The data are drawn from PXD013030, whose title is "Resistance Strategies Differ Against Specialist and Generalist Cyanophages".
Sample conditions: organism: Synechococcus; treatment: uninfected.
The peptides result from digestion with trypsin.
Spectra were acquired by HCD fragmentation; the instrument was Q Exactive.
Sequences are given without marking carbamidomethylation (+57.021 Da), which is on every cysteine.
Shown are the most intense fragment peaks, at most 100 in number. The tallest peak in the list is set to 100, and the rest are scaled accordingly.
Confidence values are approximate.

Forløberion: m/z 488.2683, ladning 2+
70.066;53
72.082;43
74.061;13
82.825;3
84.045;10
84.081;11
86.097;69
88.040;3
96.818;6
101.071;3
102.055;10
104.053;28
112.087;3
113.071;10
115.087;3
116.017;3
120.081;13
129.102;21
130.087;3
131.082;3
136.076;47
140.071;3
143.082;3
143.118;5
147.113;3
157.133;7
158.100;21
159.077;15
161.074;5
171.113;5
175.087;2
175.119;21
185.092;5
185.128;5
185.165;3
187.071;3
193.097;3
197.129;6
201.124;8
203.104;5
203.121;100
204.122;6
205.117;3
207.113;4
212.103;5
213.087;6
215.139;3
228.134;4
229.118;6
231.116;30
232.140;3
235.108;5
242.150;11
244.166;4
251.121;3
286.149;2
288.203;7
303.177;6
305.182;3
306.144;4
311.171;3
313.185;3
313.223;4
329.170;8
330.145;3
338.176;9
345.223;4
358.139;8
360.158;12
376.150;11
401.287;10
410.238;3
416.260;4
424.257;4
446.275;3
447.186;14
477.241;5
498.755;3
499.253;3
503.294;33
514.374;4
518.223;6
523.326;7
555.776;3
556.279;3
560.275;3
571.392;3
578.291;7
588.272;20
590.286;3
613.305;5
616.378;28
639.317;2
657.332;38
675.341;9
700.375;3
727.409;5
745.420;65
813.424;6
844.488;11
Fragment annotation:
ion	m/z
imm. V	72.082
imm. E-H2O	84.045
imm. L/I	86.097
imm. Q	101.071
imm. E	102.055
imm. M	104.053
imm. R-NH3	112.087
y1	175.119
int IS	201.124
a2	203.121
int VE	229.118
b2	231.116
int LQ	242.150
y2-NH3	286.149
y2	303.177
b3	360.158
y3	416.260
y4	503.294
b5	560.275
y5	616.378
y6-H2O	727.409
y6	745.420
y7	844.488
Candidates:
#1 MVEISLQR (prob. 99%)
PTMs: none | Formula: C41H74N12O13S | Calculated monoisotopic mass: 974.5219 Da | Mass error: +0.1 ppm | Bonds covered: 7 of 7 | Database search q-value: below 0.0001 | Neutral mass: 974.522 Da | Residues whose order the peaks leave open: none